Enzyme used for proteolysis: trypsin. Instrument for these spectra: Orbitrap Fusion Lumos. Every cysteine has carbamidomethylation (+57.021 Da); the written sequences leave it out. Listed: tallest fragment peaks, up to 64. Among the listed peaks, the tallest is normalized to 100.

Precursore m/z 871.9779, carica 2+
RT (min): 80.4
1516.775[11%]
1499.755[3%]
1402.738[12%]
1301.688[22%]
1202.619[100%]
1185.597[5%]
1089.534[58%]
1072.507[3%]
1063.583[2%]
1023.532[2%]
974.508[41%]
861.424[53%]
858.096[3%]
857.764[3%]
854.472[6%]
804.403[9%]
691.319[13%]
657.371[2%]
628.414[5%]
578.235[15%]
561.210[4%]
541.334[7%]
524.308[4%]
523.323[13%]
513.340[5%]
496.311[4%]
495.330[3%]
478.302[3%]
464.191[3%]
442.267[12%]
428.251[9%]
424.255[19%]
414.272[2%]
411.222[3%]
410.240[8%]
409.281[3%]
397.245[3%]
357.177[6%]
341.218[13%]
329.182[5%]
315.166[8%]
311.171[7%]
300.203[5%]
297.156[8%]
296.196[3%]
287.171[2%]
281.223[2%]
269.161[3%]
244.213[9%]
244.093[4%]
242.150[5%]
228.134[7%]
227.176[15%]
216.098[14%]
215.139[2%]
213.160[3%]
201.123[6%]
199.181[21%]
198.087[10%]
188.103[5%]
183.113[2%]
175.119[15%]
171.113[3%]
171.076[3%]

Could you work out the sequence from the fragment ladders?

The precursor ion at m/z 871.9779 carries charge 2+, so its neutral mass is 1741.941 Da.

y series, C-terminal end first, starting from the mass of water plus a proton (19.018):
y1 175.119: +156.101 = R
y3 464.191: +289.072 = a gap, perhaps C(+57.02) + E
y4 578.235: +114.044 = N
y5 691.319: +113.084 = L/I
y6 804.403: +113.084 = L/I
y7 861.424: +57.021 = G
y8 974.508: +113.084 = L/I
y9 1089.534: +115.026 = D
y10 1202.619: +113.085 = L/I
y11 1301.688: +99.069 = V
y12 1402.738: +101.050 = T
y13 1516.775: +114.037 = N
The gap from the last y ion to the whole peptide (MH+) is 226.17, which corresponds to a mass that would fit L/I + L/I

Starting from a proton (1.007), the b series reads from the N-terminus:
b2 227.176: +226.169 = a mass that would fit L/I + L/I
b3 341.218: +114.042 = N
b4 442.267: +101.049 = T
b5 541.334: +99.067 = V

The steps fix <gap 226.169>NTVLDLGLLN<gap 289.072>R, where a mass stands for residues that they leave open. L is written for L/I.

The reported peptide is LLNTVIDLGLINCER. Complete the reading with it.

226.169 Da is LL, whose residues add up to 226.168.
289.072 Da is C[+57.0215]E, whose residues add up to 289.073.
The whole peptide comes to 1741.940 Da, against 1741.941 measured.

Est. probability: 99%
Annotation:
| m/z | ion |
|---|---|
| 171.11 | internal-LG |
| 175.12 | y1 |
| 183.11 | internal-TV-H2O |
| 188.10 | internal-NT-CO |
| 198.09 | internal-NT-H2O |
| 199.18 | a2 |
| 201.12 | internal-TV |
| 213.16 | internal-VI |
| 216.10 | internal-NT |
| 227.18 | b2 |
| 228.13 | internal-LN |
| 297.16 | internal-NTV-H2O |
| 311.17 | internal-LNT-H2O |
| 315.17 | internal-NTV |
| 329.18 | internal-LNT |
| 341.22 | b3 |
| 414.27 | a4 |
| 424.26 | b4-H2O |
| 428.25 | internal-LNTV |
| 442.27 | b4 |
| 464.19 | y3 |
| 513.34 | a5 |
| 523.32 | b5-H2O |
| 524.31 | b5-NH3 |
| 541.33 | b5 |
| 561.21 | y4-NH3 |
| 578.24 | y4 |
| 691.32 | y5 |
| 804.40 | y6 |
| 861.42 | y7 |
| 974.51 | y8 |
| 1072.51 | y9-NH3 |
| 1089.53 | y9 |
| 1185.60 | y10-NH3 |
| 1202.62 | y10 |
| 1301.69 | y11 |
| 1402.74 | y12 |
| 1499.76 | y13-NH3 |
| 1516.78 | y13 |